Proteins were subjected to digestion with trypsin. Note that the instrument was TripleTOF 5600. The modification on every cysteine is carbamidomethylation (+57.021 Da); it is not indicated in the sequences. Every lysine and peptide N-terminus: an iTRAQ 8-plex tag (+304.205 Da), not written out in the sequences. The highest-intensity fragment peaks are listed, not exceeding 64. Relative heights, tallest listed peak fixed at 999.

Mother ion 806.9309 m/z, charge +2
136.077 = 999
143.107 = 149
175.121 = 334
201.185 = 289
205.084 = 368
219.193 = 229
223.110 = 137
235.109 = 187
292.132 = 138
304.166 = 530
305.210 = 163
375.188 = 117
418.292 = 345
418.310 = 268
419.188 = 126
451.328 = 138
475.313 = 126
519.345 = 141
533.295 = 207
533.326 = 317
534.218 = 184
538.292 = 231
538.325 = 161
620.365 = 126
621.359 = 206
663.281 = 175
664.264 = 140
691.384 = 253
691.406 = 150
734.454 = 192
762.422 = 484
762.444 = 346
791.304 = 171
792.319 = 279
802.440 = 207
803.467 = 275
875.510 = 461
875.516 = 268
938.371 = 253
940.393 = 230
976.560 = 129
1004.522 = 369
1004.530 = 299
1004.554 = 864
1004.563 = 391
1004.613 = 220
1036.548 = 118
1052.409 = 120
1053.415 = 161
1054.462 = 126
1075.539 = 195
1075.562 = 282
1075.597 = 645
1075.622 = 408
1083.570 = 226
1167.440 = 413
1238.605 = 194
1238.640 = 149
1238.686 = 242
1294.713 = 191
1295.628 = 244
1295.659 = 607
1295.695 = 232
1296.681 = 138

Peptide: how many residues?
13 residues long.

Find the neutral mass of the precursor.
Evaluating 2 × (m/z − 1.00728) gives 1611.847 Da.

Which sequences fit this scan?
  LTGDALEAYGIAD (0.99)

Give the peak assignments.
136.077 Imm-Y, 205.084 y2+, 292.132 internal AYG, 305.210 tag ion, 375.188 y4+, 418.292 b1+, 519.345 b2+, 691.384 b4+, 762.422 b5+, 875.516 b6+, 976.560 a7+, 1004.554 b7+, 1075.597 b8+, 1238.640 b9+, 1295.695 b10+

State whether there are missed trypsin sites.
There are none.

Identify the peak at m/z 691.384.
Identity of m/z 691.384: b4+ - the first 4 residues (LTGD), charge 1+.

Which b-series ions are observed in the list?
b1, b2, b4, b5, b6, b7, b8, b9 and b10.

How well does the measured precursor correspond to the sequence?
From the calculated m/z, 806.9222, an error of +10.8 ppm follows.